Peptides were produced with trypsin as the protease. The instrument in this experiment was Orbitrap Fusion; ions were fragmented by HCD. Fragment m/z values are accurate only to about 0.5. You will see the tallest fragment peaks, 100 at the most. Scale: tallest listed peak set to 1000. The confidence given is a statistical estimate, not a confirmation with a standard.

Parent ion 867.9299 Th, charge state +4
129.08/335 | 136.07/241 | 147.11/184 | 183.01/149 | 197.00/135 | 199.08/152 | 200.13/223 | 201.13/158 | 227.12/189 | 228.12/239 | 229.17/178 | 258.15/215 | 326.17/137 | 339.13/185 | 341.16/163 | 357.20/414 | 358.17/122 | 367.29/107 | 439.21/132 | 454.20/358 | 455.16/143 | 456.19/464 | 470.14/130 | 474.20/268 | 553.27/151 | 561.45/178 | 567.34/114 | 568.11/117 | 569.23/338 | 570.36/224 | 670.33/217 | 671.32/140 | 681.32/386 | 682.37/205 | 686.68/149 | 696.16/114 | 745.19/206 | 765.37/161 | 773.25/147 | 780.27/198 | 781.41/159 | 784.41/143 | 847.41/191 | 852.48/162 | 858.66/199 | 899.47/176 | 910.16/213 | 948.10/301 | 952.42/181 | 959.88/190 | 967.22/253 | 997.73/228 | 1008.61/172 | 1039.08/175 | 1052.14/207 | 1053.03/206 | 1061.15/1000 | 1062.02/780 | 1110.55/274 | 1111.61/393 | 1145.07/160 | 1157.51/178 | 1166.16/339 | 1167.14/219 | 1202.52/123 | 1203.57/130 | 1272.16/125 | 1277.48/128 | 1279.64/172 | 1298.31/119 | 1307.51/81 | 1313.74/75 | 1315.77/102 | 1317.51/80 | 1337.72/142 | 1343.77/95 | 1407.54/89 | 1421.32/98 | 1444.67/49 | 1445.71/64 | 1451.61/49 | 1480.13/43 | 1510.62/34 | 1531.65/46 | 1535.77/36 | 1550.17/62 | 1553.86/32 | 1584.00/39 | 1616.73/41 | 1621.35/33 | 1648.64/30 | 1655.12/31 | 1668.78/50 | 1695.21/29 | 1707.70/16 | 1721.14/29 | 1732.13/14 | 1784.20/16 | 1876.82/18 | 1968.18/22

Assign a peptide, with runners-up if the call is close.
VEQVLPVEQVQVPEPEHSELGMDDNPVAQQK (secure, 99%)

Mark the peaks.
129.08 is y1-H2O, 147.11 is y1, 258.15 is y2-NH3, 339.13 is b3-H2O, 357.20 is b3, 358.17 is b3 M+1, 439.21 is b4-NH3, 456.19 is b4, 474.20 is y4, 561.45 is b10++, 569.23 is b5, 670.33 is y6, 765.37 is b7, 784.41 is y7, 899.47 is y8 or y16++, 948.10 is y17++, 1052.14 is y19-H2O++, 1061.15 is y19++, 1110.55 is y20++, 1202.52 is y11, 1444.67 is y13, 1445.71 is b13, 1531.65 is y14, 1668.78 is y15, 1876.82 is y17-H2O

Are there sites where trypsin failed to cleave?
None present.

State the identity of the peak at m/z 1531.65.
The peak at m/z 1531.65 is y14: the last 14 residues (SELGMDDNPVAQQK), charge 1+.

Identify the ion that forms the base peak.
Peak m/z 1061.15 -> y19++: the last 19 residues (PEPEHSELGMDDNPVAQQK), charge 2+.